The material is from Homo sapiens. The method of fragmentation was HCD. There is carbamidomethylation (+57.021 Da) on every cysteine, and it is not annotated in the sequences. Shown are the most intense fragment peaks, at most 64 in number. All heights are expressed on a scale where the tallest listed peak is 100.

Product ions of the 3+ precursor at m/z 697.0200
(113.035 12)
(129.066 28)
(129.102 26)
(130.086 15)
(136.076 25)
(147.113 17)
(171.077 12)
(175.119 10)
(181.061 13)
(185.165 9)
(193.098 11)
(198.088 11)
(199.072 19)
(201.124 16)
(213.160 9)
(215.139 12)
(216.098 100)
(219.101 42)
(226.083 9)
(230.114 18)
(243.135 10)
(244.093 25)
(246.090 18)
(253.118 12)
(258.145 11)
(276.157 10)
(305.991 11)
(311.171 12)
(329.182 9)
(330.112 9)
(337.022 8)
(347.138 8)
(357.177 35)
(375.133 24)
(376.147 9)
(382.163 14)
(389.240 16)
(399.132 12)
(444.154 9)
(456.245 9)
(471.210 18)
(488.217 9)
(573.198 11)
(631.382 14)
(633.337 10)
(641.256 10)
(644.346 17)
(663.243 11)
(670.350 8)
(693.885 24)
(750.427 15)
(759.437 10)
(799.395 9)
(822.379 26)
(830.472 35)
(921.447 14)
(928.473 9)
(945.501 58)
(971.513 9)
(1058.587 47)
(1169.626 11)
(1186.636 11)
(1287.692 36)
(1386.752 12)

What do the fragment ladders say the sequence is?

The precursor is at m/z 697.0200, its charge is 3+, and its neutral mass is 2088.038 Da.

Beginning at water plus a proton (19.018), read the y ions from the C-terminus:
y1 147.113: +128.095 = K
y2 276.157: +129.044 = E
y3 389.240: +113.083 = L/I
y5 631.382: +242.142 = possibly E + L/I, or K + N (order not shown)
y6 759.437: +128.055 = Q
y7 830.472: +71.035 = A
y8 945.501: +115.029 = D
y9 1058.587: +113.086 = L/I
y10 1186.636: +128.049 = Q
y11 1287.692: +101.056 = T
y12 1386.752: +99.060 = V
Difference between MH+ and the last y ion: 702.29 = a gap, left open

b ladder as read from the N-terminus, with a proton (1.007) as the base:
b2 216.098: +215.091 = possibly N + T, or Q + S (order not shown)
b3 347.138: +131.040 = M

From b 347.138, y 1386.752 and the neutral mass: 356.16 = a gap, left open

Sequence with mass gaps: [gap 215.091]M[gap 356.16]VTQLDAQ[gap 242.142]LEK. L = Leu or Ile.

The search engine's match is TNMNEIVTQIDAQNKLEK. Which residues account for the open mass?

215.091 = TN (calculated 215.091)
356.16 = NEI (calculated 356.170)
242.142 = NK (calculated 242.138)
Its calculated mass is 2088.052 Da, and the precursor gives 2088.038.

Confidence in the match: 90%
Peaks accounted for: 216.098 = b2, 945.501 = y8, 1058.587 = y9, 1287.692 = y11, 357.177 = internal NEI, 830.472 = y7, 129.102 = y1-H2O, 244.093 = internal NE, 693.885 = y12++, 375.133 = internal MNE, 199.072 = b2-NH3, 230.114 = internal TQ, 246.090 = internal NM, 644.346 = y11++, 147.113 = y1, 389.240 = y3, 201.124 = internal VT, 130.086 = y1-NH3, 750.427 = y13++, 631.382 = y5, 215.139 = internal EI-CO, 1386.752 = y12, 311.171 = internal VTQ-H2O, 258.145 = y2-H2O, 1186.636 = y10, 573.198 = b5-NH3, 198.088 = b2-H2O, 1169.626 = y10-NH3, 759.437 = y6, 276.157 = y2, 243.135 = internal EI, 185.165 = internal IV-CO, 226.083 = internal NE-H2O, 330.112 = b3-NH3, 213.160 = internal IV, 456.245 = internal NEIV, 928.473 = y8-NH3, 488.217 = internal MNEI, 444.154 = b4-NH3, 329.182 = internal VTQ, 347.138 = b3